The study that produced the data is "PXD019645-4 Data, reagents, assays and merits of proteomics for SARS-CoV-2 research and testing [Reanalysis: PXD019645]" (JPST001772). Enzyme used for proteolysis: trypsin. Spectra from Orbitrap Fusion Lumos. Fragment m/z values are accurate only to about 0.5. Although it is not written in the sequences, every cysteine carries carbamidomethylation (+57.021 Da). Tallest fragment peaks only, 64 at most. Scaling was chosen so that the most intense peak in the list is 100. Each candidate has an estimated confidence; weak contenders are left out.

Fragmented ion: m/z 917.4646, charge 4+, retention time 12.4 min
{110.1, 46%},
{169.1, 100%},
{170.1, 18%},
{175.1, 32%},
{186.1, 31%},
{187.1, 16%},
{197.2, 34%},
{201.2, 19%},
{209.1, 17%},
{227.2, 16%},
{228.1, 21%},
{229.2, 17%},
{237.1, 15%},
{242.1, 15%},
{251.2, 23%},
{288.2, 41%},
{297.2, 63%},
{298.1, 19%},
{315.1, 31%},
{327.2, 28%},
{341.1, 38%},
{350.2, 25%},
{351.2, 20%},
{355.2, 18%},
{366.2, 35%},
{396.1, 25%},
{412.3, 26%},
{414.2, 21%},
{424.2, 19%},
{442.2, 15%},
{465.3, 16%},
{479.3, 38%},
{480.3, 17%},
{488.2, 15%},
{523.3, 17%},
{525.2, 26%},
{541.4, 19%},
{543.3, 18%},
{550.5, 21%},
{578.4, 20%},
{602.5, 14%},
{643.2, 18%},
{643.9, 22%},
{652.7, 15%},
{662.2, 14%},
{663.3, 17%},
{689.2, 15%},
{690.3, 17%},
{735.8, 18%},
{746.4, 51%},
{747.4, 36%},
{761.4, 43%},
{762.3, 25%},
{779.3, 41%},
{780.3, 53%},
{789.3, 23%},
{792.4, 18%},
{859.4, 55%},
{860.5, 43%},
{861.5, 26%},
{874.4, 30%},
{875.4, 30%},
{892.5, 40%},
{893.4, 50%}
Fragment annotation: 110.1 H immonium; 175.1 y1; 209.1 y3++; 288.2 y2; 315.1 b3; 396.1 b4-H2O; 414.2 b4; 488.2 y4; 523.3 y10++; 525.2 b5-H2O; 543.3 b5; 746.4 y7; 761.4 b7-H2O; 779.3 b7; 859.4 y8; 874.4 b8-H2O; 892.5 b8; 893.4 y26+++
Possible sequences:
1. EGQVEVHIPENAPVGTSVIQLHATDADIGSNAEIR (0.99)
Chemical formula: C156H252N46O56
Precursor mass error: +0.2 ppm
Matched intensity: 34%
Bonds covered: 13 of 34
Precursor neutral mass: 3665.829 Da
Order taken from the database: E1-Q3, V6-H7, E10-D25, A26-D27, G29-N31